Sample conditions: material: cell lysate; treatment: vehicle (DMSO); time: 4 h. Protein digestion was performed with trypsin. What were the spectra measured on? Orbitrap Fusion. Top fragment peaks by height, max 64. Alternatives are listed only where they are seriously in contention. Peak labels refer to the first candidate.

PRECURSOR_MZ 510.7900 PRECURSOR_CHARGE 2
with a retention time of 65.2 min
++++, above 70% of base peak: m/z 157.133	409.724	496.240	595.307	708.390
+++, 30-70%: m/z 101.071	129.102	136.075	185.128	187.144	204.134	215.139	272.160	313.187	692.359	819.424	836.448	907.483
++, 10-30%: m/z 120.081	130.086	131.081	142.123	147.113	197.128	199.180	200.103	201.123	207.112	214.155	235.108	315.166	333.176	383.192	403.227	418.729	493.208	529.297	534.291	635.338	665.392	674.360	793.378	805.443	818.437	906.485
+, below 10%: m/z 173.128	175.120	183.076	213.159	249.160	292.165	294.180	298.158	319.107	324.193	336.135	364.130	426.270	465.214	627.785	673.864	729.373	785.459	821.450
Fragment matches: y1 = 147.113, y2 = 204.134, y3 = 333.176, y4 = 496.240, y5 = 595.307, y5^2 = 298.158, y6 = 708.390, y7 = 836.448, y7^2 = 418.729, y8 = 907.483, b2 = 185.128, b3 = 313.187, b4 = 426.270, y1-H2O = 129.102, y1-NH3 = 130.086, y3-H2O = 315.166, y7-H2O = 818.437, y7-NH3 = 819.424, y7-H2O^2 = 409.724, a2 = 157.133, int. AQ = 200.103, int. IV = 213.159, Q immonium = 101.071, Y immonium = 136.075
Call: LAQIVYEGK [confident]
Modifications: none; Molecular formula: C47H77N11O14; Calculated monoisotopic mass: 1019.5651 Da; Precursor mass error: +0.3 ppm; Intensity explained: 63%; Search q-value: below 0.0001; Order taken from the database: none